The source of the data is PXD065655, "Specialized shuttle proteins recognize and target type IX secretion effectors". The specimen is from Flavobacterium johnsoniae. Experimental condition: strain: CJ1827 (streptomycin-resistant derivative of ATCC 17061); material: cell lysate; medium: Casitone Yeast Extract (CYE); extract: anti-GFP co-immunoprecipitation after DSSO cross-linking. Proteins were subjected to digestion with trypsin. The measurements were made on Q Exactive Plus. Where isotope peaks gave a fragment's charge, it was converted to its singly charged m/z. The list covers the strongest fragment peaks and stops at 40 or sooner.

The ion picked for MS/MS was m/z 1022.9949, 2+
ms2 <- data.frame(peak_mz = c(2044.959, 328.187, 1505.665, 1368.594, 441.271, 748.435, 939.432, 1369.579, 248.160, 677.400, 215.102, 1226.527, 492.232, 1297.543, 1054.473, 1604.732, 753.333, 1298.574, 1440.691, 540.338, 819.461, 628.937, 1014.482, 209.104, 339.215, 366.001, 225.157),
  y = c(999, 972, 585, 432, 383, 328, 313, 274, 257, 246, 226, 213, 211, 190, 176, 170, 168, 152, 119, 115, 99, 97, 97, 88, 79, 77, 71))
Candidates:
1. DVLIVHAAGN(deam)DGYNIDETK - very high, 98%
Modified residues: deamidation on N10
Chemical formula: C88H137N23O33
Calculated monoisotopic mass: 2043.9749 Da
Precursor error: +0.2 ppm
Neutral mass: 2043.975 Da
Order not fixed by the main ion series: D1-V2, G9-N10, G12-N14, D16-E17, T18-K19
Ion assignments:
m/z 248.160: y2
m/z 492.232: y4
m/z 939.432: y8
m/z 1054.473: y9
m/z 1226.527: y11
m/z 1297.543: y12
m/z 1368.594: y13
m/z 1505.665: y14
m/z 753.333: y14^2+
m/z 1604.732: y15
m/z 215.102: b2
m/z 328.187: b3
m/z 441.271: b4
m/z 540.338: b5
m/z 677.400: b6
m/z 748.435: b7
m/z 819.461: b8
m/z 1440.691: b14
m/z 1014.482: prec-NH3^2+
m/z 209.104: HA internal